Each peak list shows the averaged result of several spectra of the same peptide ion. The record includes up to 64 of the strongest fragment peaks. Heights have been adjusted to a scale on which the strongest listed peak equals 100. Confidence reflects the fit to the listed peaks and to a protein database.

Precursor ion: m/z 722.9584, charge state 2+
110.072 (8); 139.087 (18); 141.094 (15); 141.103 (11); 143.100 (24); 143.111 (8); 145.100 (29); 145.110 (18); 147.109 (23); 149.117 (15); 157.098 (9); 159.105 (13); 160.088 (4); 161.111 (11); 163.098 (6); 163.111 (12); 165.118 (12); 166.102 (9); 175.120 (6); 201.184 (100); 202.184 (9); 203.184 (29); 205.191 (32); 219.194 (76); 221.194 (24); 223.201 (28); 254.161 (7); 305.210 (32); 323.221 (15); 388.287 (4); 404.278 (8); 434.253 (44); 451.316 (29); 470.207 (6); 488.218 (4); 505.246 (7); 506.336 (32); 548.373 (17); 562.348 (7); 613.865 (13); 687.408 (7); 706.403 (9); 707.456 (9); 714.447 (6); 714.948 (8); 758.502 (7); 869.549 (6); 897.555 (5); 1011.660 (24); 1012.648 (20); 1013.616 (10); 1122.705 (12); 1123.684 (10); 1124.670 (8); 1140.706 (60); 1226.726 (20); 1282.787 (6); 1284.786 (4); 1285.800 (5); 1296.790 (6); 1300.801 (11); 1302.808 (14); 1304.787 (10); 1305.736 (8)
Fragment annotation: 451.316 y1 | 548.373 y2 | 758.502 y4 | 1011.660 y6 | 506.336 y6++ | 434.253 b1 | 687.408 b3 | 897.555 b5 | 869.549 a5 | 714.447 parent-NH3++ | 305.210 cleaved tag | 714.948 parent-NH3++ iso1 | 1012.648 y6 iso1
Suggested sequence: [iTRAQ8plex]-EPRPLPK[iTRAQ8plex]
Probability correct: 98%
Competing matches: n/a
Modified residues: an iTRAQ 8-plex tag on the N-terminus and an iTRAQ 8-plex tag on K7 | Intensity explained: 22% | Bond coverage: 4 of 6 | Protein: Thymidylate synthase (thyA, P0A884) | Residues: 223-229 | Species: Escherichia coli

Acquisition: The sample is from Escherichia coli. Fragmentation | HCD.